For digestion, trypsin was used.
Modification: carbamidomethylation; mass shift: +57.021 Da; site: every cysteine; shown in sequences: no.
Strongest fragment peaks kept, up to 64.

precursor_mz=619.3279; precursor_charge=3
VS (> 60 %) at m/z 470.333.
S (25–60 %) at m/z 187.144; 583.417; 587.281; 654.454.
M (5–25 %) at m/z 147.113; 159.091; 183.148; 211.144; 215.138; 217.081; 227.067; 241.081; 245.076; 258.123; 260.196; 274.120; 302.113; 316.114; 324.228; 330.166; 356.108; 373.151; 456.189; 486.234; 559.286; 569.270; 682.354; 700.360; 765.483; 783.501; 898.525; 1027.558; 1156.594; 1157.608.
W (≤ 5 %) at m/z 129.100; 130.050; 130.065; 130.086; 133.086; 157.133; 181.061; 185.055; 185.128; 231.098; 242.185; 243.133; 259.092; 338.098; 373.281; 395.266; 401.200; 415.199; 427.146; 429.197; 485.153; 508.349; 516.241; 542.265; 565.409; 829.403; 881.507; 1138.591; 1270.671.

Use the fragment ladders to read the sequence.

Given a precursor m/z of 619.3279 and a charge of 3+, the neutral mass equals 1854.962 Da.

For the y series, read from the C-terminus and start from water plus a proton (19.018):
y1 147.113: +128.095 = K
y2 260.196: +113.083 = L/I
y3 373.281: +113.085 = L/I
y4 470.333: +97.052 = P
y5 583.417: +113.084 = L/I
y6 654.454: +71.037 = A
y7 783.501: +129.047 = E
y8 898.525: +115.024 = D
y9 1027.558: +129.033 = E
From the final y ion to the full peptide (MH+): 828.41 = an unassigned stretch

We read the b series from the N-terminus, starting from a proton (1.007):
b2 215.138: +214.131 = a gap that could be L/I + T
b3 330.166: +115.028 = D
b4 516.241: +186.075 = W
b5 587.281: +71.040 = A
b6 700.360: +113.079 = L/I
b7 829.403: +129.043 = E

Combined: <gap 214.131>DWALEEDEALPLLK. These steps give only the mass of each gap. Each L may be isoleucine.

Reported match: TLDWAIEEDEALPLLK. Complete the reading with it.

214.131 = TL (calculated 214.132)
The whole peptide comes to 1854.961 Da, against 1854.962 measured.

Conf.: 0.99
Peak assignments: 147.113 (y1) | 260.196 (y2) | 373.281 (y3) | 187.144 (y3^2) | 470.333 (y4) | 583.417 (y5) | 654.454 (y6) | 783.501 (y7) | 898.525 (y8) | 1027.558 (y9) | 215.138 (b2) | 330.166 (b3) | 516.241 (b4) | 587.281 (b5) | 700.360 (b6) | 829.403 (b7) | 130.086 (y1-NH3) | 242.185 (y2-H2O) | 765.483 (y7-H2O) | 1138.591 (y10-H2O) | 569.270 (b5-H2O) | 682.354 (b6-H2O) | 559.286 (a5) | 157.133 (int. AI-CO) | 183.148 (int. LP-CO) | 185.128 (int. AI) | 211.144 (int. LP) | 217.081 (int. ED-CO) | 227.067 (int. ED-H2O) | 231.098 (int. EE-CO) | 241.081 (int. EE-H2O) | 243.133 (int. IE) | 245.076 (int. ED) | 258.123 (int. WA) | 259.092 (int. EE) | 274.120 (int. DW-CO) | 302.113 (int. DW) | 316.114 (int. DEA) | 324.228 (int. LPL) | 373.151 (int. DWA) | 395.266 (int. ALPL) | 415.199 (int. LDW) | 429.197 (int. DEAL) | 486.234 (int. LDWA) | 159.091 (imm(W))